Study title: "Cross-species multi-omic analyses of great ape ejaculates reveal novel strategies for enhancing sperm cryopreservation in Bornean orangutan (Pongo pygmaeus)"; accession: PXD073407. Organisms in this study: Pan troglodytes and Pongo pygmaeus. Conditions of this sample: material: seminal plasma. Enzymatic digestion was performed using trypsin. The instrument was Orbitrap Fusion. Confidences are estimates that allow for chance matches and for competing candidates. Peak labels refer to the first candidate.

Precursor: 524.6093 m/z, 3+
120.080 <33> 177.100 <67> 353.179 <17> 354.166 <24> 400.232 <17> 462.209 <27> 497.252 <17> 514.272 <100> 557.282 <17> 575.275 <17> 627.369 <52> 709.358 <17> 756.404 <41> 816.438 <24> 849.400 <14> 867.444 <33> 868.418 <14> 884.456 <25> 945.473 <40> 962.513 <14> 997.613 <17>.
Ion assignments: 120.080 = imm F; 177.100 = a2; 400.232 = y3; 462.209 = b4; 497.252 = y4-NH3; 514.272 = y4; 557.282 = b5-H2O; 575.275 = b5; 627.369 = y5; 756.404 = y6; 816.438 = b7; 867.444 = y7-NH3; 884.456 = y7; 945.473 = b8
Proposed peptide: GFQQ[Deamidated]LLQELNQPR
Est. probability: 0.60
Alternatives: GFQ[Deamidated]QLLQELNQPR, probability 0.40
The fragments leave the site open.